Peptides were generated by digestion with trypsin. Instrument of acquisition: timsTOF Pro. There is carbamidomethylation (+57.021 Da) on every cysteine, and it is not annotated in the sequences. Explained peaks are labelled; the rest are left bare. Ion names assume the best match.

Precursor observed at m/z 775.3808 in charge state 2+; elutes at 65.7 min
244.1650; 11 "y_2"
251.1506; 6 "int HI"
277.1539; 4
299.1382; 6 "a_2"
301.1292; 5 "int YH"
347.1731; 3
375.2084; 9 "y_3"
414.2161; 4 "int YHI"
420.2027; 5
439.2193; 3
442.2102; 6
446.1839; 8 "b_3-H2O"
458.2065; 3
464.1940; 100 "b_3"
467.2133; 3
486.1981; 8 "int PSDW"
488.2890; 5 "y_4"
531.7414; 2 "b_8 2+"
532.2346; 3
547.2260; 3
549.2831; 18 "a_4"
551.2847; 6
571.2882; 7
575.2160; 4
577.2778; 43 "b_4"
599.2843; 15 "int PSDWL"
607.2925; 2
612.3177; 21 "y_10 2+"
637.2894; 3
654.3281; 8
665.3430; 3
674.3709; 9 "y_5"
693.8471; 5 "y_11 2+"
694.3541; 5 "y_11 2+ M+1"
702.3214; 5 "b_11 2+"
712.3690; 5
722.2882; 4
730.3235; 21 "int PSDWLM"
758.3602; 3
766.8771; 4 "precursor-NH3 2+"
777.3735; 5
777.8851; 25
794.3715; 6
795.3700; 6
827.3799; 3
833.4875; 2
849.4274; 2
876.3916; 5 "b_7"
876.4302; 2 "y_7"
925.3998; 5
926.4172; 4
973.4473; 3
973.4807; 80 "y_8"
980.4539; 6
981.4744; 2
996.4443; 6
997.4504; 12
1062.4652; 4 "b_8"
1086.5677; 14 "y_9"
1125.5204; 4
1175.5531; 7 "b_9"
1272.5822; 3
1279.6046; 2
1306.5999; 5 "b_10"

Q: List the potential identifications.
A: YYHIPSDWLMPK
Confidence: 0.99
Could also be: none

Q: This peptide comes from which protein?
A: Beta-galactosidase (EDS130_LOCUS10806, A0A813XNJ2, Adineta ricciae), residues 699 to 710 (shared; other genes: 13).

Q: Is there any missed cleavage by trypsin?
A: None.

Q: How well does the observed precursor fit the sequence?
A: The calculated m/z is 775.3790, so the error is +2.3 ppm.